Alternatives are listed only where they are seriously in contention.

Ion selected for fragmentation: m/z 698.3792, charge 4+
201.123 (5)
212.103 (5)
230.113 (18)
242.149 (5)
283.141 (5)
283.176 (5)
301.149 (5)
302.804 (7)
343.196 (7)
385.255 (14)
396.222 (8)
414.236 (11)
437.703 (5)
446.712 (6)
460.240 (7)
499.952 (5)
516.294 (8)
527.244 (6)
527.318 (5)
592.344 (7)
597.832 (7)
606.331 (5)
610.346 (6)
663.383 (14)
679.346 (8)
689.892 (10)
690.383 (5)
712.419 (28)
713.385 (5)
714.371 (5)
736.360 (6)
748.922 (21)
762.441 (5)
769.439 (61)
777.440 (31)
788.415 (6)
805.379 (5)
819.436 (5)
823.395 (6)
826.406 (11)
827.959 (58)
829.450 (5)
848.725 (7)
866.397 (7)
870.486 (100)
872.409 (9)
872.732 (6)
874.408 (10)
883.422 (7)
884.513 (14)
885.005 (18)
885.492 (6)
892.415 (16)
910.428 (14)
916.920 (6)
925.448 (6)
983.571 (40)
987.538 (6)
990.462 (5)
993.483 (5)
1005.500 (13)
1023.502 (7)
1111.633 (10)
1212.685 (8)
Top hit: VEHEALGSSLLTGPEGLLAKERENLK
Reliability: highly likely
Precursor error: -1.7 ppm
Share of listed intensity explained: 29%
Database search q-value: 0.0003
Marked peaks:
201.123 (5) [a_2]
212.103 (5) [unassigned]
230.113 (18) [unassigned]
242.149 (5) [ALG internal]
283.141 (5) [unassigned]
283.176 (5) [unassigned]
301.149 (5) [unassigned]
302.804 (7) [unassigned]
343.196 (7) [unassigned]
385.255 (14) [unassigned]
396.222 (8) [unassigned]
414.236 (11) [unassigned]
437.703 (5) [unassigned]
446.712 (6) [b_9-18^2]
460.240 (7) [unassigned]
499.952 (5) [unassigned]
516.294 (8) [unassigned]
527.244 (6) [unassigned]
527.318 (5) [unassigned]
592.344 (7) [unassigned]
597.832 (7) [unassigned]
606.331 (5) [unassigned]
610.346 (6) [unassigned]
663.383 (14) [unassigned]
679.346 (8) [b_6]
689.892 (10) [unassigned]
690.383 (5) [unassigned]
712.419 (28) [unassigned]
713.385 (5) [unassigned]
714.371 (5) [unassigned]
736.360 (6) [b_7]
748.922 (21) [y_13^2]
762.441 (5) [unassigned]
769.439 (61) [unassigned]
777.440 (31) [y_14^2]
788.415 (6) [y_6]
805.379 (5) [b_8-18]
819.436 (5) [y_15-17^2]
823.395 (6) [b_8]
826.406 (11) [unassigned]
827.959 (58) [y_15^2]
829.450 (5) [unassigned]
848.725 (7) [unassigned]
866.397 (7) [unassigned]
870.486 (100) [unassigned]
872.409 (9) [unassigned]
872.732 (6) [unassigned]
874.408 (10) [unassigned]
883.422 (7) [unassigned]
884.513 (14) [y_16^2]
885.005 (18) [unassigned]
885.492 (6) [unassigned]
892.415 (16) [b_9-18]
910.428 (14) [b_9]
916.920 (6) [unassigned]
925.448 (6) [unassigned]
983.571 (40) [unassigned]
987.538 (6) [unassigned]
990.462 (5) [unassigned]
993.483 (5) [unassigned]
1005.500 (13) [b_10-18]
1023.502 (7) [b_10]
1111.633 (10) [unassigned]
1212.685 (8) [unassigned]

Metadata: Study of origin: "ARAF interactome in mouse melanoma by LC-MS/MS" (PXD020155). Sample origin: Mus musculus. Conditions of this sample: strain: NRAS-mutated mouse melanoma cells; material: cultured melanoma cells; medium: HAM F-12 with 10% fetal bovine serum; extract: anti-ARAF immunoprecipitation, on-bead tryptic digest. enzyme=trypsin. The spectra come from Q Exactive HF-X, and fragmentation was by HCD.